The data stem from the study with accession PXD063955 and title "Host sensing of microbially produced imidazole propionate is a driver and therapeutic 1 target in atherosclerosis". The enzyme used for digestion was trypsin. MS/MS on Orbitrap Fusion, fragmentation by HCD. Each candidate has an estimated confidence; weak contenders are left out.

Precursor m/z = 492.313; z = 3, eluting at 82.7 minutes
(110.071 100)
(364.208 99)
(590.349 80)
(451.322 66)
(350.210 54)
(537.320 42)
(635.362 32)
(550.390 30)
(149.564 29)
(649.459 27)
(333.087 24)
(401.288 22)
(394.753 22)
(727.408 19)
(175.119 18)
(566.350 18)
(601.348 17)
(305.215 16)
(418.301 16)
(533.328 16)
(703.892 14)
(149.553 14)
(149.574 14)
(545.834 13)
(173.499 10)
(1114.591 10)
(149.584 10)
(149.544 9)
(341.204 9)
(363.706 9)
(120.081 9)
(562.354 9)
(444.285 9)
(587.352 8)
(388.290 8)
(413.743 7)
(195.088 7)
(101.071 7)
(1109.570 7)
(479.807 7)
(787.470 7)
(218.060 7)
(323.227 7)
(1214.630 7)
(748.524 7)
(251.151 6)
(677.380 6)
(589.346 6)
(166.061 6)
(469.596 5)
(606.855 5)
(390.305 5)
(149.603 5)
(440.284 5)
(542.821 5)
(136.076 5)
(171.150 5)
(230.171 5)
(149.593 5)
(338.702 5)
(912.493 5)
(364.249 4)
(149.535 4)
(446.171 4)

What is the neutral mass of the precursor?
Result 1473.917 Da; calc: (m/z − 1.00728) × 3.

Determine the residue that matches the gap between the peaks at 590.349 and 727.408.
The spacing of 137.059 matches histidine (H), whose residue mass is 137.059.

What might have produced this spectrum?
[TMTpro]-LN[Deamidated]GHVVVK[TMTpro]
Conf.: confident, 99%
Close rivals: none

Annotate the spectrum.
451.32 = y1 | 550.39 = y2 | 649.46 = y3 | 748.52 = y4 | 418.30 = b1 | 533.33 = b2 | 590.35 = b3 | 727.41 = b4 | 364.21 = b4^2 | 413.74 = b5^2 | 390.31 = a1 | 562.35 = a3 | 195.09 = int. GH | 110.07 = immonium H | 305.22 = intact tag